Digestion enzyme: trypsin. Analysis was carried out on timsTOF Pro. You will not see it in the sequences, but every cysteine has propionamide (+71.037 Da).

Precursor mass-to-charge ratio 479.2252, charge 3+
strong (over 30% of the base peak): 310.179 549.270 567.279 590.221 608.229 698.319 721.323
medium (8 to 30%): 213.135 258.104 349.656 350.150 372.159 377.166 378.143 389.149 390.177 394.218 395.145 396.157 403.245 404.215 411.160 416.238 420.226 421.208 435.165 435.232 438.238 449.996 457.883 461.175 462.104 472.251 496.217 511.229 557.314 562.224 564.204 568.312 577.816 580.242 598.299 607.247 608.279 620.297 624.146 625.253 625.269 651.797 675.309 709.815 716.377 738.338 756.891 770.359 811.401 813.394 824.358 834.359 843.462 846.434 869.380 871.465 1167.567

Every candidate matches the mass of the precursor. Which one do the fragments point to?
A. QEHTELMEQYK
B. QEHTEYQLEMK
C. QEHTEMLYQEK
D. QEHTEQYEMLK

A, peptide QEHTELMEQYK.

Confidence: 99%
Annotated peaks: 258.10 is b2, 310.18 is y2, 349.66 is y5 2+, 378.14 is b3-NH3, 389.15 is MEQ internal, 420.23 is y3-H2O, 421.21 is y3-NH3, 438.24 is y3, 496.22 is b4, 549.27 is y4-H2O, 567.28 is y4, 607.25 is b5-H2O, 608.23 is b5-NH3, 625.25 is b5, 698.32 is y5, 721.32 is b6-NH3, 738.34 is b6, 811.40 is y6, 869.38 is b7